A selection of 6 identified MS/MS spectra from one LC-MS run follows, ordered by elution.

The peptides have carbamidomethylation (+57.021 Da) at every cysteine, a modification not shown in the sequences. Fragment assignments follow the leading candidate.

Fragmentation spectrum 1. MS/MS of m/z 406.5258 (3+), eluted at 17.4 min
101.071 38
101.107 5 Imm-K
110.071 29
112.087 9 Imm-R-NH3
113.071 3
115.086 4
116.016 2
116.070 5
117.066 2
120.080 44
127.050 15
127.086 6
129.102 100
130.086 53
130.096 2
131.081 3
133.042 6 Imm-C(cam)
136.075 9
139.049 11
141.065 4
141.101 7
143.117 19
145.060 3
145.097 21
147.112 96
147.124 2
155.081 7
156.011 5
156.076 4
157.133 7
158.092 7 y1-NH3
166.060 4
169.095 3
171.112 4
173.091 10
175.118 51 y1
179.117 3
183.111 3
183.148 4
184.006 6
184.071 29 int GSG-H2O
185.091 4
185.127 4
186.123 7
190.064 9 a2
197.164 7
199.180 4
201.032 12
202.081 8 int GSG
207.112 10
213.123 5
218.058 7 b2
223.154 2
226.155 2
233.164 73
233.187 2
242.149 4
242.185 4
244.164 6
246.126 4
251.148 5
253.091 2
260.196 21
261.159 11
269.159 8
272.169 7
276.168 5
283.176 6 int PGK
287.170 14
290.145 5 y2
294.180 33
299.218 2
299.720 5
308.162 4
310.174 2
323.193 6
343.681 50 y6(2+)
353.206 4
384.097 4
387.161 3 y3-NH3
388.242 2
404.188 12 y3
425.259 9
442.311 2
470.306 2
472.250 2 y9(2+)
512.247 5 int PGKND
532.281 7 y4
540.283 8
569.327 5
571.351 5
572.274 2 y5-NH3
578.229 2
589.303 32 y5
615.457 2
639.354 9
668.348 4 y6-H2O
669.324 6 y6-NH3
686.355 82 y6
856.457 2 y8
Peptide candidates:
- GCGSGLPGKNDR, 0.99
Modified residues: only the fixed ones; Calculated monoisotopic mass: 1216.5619 Da; Precursor error: -5.2 ppm

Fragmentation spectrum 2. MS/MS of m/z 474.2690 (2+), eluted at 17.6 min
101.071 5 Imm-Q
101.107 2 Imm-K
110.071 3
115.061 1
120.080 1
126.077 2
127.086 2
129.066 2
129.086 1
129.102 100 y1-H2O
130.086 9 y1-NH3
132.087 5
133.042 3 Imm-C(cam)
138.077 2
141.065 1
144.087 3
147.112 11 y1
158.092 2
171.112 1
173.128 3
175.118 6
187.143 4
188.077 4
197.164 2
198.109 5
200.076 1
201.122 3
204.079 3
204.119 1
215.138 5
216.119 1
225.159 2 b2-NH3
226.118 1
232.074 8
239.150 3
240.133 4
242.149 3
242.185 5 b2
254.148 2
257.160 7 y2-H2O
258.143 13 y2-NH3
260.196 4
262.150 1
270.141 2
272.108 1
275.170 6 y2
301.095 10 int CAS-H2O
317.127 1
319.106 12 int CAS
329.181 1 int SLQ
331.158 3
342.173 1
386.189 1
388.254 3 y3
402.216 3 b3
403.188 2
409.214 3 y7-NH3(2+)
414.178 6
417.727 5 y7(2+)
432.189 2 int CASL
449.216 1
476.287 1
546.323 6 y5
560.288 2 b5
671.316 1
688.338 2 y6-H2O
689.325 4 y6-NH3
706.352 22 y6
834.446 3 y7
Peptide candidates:
- LKCASLQK, 0.99
Modified residues: only the fixed ones; Calculated monoisotopic mass: 946.5270 Da; Precursor error: -3.7 ppm

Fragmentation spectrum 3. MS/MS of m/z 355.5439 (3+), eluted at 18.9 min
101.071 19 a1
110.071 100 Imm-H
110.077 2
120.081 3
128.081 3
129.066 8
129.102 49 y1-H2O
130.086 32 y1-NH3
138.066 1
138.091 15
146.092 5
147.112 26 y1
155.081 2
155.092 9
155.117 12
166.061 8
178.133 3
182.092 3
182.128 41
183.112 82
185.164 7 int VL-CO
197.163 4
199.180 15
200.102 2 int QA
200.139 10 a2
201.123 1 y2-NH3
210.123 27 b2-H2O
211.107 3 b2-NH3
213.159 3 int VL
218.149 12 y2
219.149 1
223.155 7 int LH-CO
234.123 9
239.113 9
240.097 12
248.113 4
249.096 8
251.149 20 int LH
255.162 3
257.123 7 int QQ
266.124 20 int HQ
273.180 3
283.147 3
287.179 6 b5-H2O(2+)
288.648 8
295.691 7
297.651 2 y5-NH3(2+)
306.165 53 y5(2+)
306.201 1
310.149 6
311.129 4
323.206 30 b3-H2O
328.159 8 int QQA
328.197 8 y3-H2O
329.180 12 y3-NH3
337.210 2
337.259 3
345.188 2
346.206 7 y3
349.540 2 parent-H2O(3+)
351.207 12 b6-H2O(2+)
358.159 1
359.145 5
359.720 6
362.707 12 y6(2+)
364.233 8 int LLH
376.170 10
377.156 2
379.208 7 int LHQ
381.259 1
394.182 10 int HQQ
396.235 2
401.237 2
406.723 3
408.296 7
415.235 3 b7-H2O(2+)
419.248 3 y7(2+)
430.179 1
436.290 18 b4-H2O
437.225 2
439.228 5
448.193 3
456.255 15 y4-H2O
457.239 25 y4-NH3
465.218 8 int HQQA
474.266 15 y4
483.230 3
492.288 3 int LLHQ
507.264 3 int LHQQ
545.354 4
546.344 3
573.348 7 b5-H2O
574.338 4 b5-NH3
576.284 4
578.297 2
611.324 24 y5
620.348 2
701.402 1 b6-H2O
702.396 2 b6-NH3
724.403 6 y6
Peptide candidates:
- QVLLHQQAK, 0.99
Modified residues: none; Calculated monoisotopic mass: 1063.6138 Da; Precursor error: -3.7 ppm

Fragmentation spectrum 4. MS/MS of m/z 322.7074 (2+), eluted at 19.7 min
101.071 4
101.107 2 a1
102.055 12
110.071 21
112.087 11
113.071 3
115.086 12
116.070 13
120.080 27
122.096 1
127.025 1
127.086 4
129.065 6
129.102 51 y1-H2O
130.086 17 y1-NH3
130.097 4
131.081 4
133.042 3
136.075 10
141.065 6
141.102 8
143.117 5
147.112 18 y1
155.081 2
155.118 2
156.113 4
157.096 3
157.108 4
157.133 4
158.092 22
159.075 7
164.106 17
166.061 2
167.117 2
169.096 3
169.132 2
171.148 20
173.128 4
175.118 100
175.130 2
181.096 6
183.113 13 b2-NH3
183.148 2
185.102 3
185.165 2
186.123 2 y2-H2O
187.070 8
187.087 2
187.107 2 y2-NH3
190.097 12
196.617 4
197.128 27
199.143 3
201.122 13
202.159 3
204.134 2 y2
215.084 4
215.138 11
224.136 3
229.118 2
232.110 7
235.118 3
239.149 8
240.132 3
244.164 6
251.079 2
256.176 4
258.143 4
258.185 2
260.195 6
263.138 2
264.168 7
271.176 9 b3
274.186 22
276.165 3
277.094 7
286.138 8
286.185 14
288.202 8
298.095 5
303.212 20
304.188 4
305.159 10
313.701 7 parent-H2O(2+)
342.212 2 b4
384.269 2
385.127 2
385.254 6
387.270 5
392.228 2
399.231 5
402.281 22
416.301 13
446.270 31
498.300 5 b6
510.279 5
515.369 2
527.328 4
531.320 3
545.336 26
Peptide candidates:
- KAAAVGK, 0.90
Modified residues: none; Calculated monoisotopic mass: 643.4017 Da; Precursor error: -2.3 ppm

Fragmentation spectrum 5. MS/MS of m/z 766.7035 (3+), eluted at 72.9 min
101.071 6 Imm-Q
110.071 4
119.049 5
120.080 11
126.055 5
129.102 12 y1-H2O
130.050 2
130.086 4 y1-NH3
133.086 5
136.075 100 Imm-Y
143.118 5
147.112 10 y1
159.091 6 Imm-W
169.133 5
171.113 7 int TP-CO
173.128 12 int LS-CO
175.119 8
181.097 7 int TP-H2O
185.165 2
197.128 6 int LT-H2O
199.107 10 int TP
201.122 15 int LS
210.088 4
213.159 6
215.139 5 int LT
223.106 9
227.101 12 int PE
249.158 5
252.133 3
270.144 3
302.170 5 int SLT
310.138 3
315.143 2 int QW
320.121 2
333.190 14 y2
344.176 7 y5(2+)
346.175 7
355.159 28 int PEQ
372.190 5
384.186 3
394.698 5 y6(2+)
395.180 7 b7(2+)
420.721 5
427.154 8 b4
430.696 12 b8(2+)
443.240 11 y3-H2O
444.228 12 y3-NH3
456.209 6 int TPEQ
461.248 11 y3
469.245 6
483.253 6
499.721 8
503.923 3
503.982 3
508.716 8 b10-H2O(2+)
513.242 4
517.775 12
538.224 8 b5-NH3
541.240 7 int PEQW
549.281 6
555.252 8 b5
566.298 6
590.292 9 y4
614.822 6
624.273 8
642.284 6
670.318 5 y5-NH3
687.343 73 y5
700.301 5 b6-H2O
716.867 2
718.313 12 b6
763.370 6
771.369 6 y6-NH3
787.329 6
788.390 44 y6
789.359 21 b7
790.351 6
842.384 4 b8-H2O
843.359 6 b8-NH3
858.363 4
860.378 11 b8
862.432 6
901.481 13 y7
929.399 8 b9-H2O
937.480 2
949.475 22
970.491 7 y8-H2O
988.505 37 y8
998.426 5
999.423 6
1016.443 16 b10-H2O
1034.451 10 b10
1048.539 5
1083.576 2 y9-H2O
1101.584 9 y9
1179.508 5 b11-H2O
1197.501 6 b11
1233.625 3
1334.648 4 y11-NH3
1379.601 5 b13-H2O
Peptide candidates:
- (pyro)-QSNNKYAASSYLSLTPEQWK, 0.99
Modified residues: cyclisation to pyroglutamate on the N-terminus; Calculated monoisotopic mass: 2297.0964 Da; Precursor error: -3.4 ppm

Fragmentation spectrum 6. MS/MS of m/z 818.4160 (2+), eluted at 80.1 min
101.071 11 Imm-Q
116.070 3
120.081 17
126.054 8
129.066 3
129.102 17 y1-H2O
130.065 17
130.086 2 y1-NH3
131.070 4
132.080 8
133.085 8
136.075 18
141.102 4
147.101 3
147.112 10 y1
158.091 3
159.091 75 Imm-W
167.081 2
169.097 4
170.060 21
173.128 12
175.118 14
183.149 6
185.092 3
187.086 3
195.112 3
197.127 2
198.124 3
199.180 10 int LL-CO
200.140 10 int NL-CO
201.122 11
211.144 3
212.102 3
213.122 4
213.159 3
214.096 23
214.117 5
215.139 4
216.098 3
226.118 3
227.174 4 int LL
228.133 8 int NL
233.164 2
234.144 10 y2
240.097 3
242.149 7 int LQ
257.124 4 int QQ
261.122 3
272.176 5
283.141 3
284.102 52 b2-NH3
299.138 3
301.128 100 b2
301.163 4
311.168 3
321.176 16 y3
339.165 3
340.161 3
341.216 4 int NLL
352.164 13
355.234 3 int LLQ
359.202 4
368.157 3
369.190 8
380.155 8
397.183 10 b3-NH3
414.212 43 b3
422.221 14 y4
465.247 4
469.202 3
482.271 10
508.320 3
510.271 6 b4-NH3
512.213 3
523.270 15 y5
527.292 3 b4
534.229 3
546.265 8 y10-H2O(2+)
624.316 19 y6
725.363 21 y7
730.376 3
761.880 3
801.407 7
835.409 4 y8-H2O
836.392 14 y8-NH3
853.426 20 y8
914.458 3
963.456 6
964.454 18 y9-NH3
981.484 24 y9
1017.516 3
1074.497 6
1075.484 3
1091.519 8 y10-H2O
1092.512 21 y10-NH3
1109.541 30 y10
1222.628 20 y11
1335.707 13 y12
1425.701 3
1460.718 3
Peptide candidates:
- WNLLQQQTTTTSSK, 0.99
Modified residues: none; Calculated monoisotopic mass: 1634.8264 Da; Precursor error: -5.5 ppm

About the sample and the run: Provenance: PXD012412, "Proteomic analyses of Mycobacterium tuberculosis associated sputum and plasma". The study's record names Mycobacterium tuberculosis and Homo sapiens. The protease here was trypsin. Acquisition: HCD on Q Exactive.